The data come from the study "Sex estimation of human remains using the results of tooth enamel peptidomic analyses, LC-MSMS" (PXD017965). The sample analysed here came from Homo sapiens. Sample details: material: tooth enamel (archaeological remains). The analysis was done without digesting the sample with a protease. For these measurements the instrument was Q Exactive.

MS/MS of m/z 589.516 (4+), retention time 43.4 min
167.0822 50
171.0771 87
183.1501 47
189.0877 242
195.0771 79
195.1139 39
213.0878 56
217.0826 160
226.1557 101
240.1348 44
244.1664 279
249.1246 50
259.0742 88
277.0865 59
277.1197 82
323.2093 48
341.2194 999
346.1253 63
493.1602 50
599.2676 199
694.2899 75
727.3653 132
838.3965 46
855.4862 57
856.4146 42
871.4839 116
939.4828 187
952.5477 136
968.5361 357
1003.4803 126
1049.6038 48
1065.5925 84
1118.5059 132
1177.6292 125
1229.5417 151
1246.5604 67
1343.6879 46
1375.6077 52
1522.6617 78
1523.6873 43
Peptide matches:
1) SEEM(ox)FEQDFEKPKEEDPPK | probable
Molecular formula: C102H151N23O39S
Calculated monoisotopic mass: 2354.0260 Da
Explained intensity: 56%
From protein: Enamelin (ENAM, Q9NRM1)
Organism: Homo sapiens
Stretches of unproven order: S1-E2, F5-D8, F9-K11, P12-D16, P18-K19
Assignments: 189.0877 is a2 | 195.1139 is internal PP | 213.0878 is internal DP | 217.0826 is b2 | 226.1557 is y2-H2O | 244.1664 is y2 | 249.1246 is internal FE-CO | 259.0742 is internal EM(ox)-H2O | 277.0865 is internal EM(ox) | 277.1197 is internal FE | 323.2093 is y3-H2O | 341.2194 is y3 | 346.1253 is b3 | 493.1602 is b4 | 599.2676 is internal PKEED | 939.4828 is y8 | 1343.6879 is y11